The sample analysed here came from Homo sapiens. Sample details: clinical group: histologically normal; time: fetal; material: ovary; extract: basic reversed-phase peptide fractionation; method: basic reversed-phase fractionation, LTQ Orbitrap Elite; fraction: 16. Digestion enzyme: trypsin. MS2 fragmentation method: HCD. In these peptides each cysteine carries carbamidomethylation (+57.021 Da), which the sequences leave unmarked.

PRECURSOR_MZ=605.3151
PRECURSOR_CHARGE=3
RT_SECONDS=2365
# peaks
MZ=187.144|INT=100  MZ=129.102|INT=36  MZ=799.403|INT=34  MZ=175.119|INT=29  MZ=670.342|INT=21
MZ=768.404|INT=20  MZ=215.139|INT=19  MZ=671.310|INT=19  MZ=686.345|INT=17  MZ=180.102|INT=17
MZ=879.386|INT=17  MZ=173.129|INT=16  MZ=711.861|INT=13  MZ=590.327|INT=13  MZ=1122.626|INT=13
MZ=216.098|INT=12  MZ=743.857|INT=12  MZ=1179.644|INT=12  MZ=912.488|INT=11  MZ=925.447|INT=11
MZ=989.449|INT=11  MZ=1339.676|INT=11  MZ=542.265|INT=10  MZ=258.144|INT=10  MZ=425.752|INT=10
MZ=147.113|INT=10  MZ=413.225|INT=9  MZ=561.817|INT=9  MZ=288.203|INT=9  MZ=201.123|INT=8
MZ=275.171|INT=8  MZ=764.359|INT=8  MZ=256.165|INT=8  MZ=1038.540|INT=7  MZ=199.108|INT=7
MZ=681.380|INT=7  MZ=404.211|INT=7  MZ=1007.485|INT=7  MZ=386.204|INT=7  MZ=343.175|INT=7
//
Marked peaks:
175.119 y1
413.225 y3
542.265 y4
671.310 y5
799.403 y6
912.488 y7
1122.626 y9
561.817 y9^2
1179.644 y10
590.327 y10^2
1339.676 y11
670.342 y11^2
743.857 y12^2
215.139 b2
711.861 y12-CH4SO^2
187.144 a2
258.144 KE internal
Best match: TILM[+15.9949]CGPLIKEETHR
ID confidence: 0.99
Modifications: oxidation on M4; Calculated monoisotopic mass: 1812.9226 Da; Mass error: +0.5 ppm; Share of listed intensity explained: 56%; From protein: Proline-, glutamic acid- and leucine-rich protein 1 (PELP1, Q8IZL8); Residues: 532-546; Measured neutral mass: 1812.923 Da; Order not fixed by the main ion series: T1-I2, P7-L8, T13-H14